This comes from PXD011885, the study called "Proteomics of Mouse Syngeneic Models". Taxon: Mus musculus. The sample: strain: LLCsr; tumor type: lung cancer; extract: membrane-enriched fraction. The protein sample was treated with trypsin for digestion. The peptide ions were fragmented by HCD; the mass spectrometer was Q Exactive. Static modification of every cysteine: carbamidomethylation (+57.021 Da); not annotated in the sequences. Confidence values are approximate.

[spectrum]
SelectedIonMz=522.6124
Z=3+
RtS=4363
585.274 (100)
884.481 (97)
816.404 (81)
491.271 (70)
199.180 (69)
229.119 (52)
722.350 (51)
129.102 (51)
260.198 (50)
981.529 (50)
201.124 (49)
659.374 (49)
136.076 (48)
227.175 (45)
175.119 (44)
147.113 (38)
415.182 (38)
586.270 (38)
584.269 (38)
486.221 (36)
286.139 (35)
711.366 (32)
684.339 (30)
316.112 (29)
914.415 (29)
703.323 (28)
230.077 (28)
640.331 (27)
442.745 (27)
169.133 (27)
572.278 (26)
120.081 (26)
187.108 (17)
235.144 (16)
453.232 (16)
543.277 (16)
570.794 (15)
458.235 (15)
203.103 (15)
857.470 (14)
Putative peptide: VEADVAPPQVQGDLK
ID confidence: 0.99
Error: +3.6 ppm
Intensity explained: 42%
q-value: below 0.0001
Organism: Mus musculus
Stretches of unproven order: V1-E2, A3-D4, V5-A6, P8-Q9, V10-D13
Ion assignments: 884.481 is y8, 491.271 is y9^2+, 229.119 is b2, 129.102 is y1-18, 260.198 is y2, 981.529 is y9, 201.124 is a2, 659.374 is y6, 147.113 is y1, 415.182 is b4, 286.139 is int. ADV, 316.112 is int. EAD, 442.745 is y8^2+, 543.277 is y5-17